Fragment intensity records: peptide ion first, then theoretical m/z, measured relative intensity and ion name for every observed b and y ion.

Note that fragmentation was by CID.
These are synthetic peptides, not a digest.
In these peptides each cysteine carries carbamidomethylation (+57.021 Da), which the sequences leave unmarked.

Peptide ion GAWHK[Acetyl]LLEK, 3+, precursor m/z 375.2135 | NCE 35
129.066 | 7 "b2"
147.113 | 3 "y1"
276.155 | 1 "y2"
311.658 | 1 "b5^2+"
315.145 | 1 "b3"
336.718 | 2 "y5^2+"
368.200 | 10 "b6^2+"
389.239 | 8 "y3"
405.248 | 4 "y6^2+"
424.742 | 1 "b7^2+"
452.204 | 1 "b4"
489.264 | 4 "b8^2+"
498.287 | 100 "y7^2+"
672.429 | 1 "y5"

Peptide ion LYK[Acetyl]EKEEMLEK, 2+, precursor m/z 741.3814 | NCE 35
276.155 | 9 "y2"
277.155 | 4 "b2"
389.239 | 8 "y3"
447.260 | 35 "b3"
453.734 | 1 "y7^2+"
481.745 | 1 "b7^2+"
520.280 | 26 "y4"
547.265 | 4 "b8^2+"
576.303 | 13 "b4"
603.807 | 100 "b9^2+"
649.323 | 18 "y5"
668.329 | 4 "b10^2+"
684.839 | 44 "y10^2+"
704.398 | 3 "b5"
778.365 | 28 "y6"
833.440 | 15 "b6"
906.460 | 46 "y7"
962.483 | 22 "b7"
1035.503 | 64 "y8"
1093.523 | 20 "b8"
1205.608 | 35 "y9"
1206.608 | 35 "b9"
1335.650 | 35 "b10"

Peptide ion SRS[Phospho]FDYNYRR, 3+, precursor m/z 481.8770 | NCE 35
175.119 | 2 "y1"
244.140 | 3 "b2"
247.645 | 1 "y3^2+"
304.667 | 2 "y4^2+"
386.198 | 100 "y5^2+"
411.139 | 2 "b3"
418.652 | 3 "b6^2+"
443.712 | 24 "y6^2+"
475.674 | 9 "b7^2+"
517.246 | 12 "y7^2+"
557.206 | 1 "b8^2+"
600.745 | 3 "y8^2+"
635.256 | 3 "b9^2+"
673.234 | 25 "b5"

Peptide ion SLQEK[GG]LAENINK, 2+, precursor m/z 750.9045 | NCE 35
261.156 | 27 "y2"
329.182 | 5 "b3"
374.240 | 13 "y3"
458.225 | 10 "b4"
488.283 | 73 "y4"
522.296 | 4 "y8^2+"
564.288 | 2 "b9^2+"
586.817 | 4 "y9^2+"
617.325 | 68 "y5"
620.830 | 2 "b10^2+"
650.846 | 20 "y10^2+"
677.852 | 2 "b11^2+"
688.362 | 100 "y6"
700.362 | 29 "b5"
707.388 | 6 "y11^2+"
801.446 | 66 "y7"
813.446 | 44 "b6"
884.484 | 39 "b7"
1013.526 | 41 "b8"
1043.584 | 30 "y8"
1127.569 | 9 "b9"
1172.627 | 30 "y9"
1240.653 | 29 "b10"
1300.686 | 5 "y10"
1354.696 | 16 "b11"

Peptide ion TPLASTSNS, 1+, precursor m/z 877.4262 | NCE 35
307.125 | 6 "y3"
312.192 | 22 "b3"
383.229 | 74 "b4"
408.173 | 12 "y4"
470.261 | 65 "b5"
495.205 | 27 "y5"
566.242 | 53 "y6"
571.309 | 36 "b6"
658.341 | 48 "b7"
679.326 | 22 "y7"
772.384 | 100 "b8"
776.378 | 29 "y8"

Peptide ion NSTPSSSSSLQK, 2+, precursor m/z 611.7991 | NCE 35
202.082 | 12 "b2"
275.171 | 3 "y2"
303.130 | 9 "b3"
460.738 | 20 "y9^2+"
475.287 | 2 "y4"
511.262 | 23 "y10^2+"
554.778 | 2 "y11^2+"
562.320 | 3 "y5"
649.352 | 3 "y6"
736.384 | 3 "y7"
823.416 | 3 "y8"
920.468 | 100 "y9"
1021.516 | 10 "y10"
1076.485 | 2 "b11"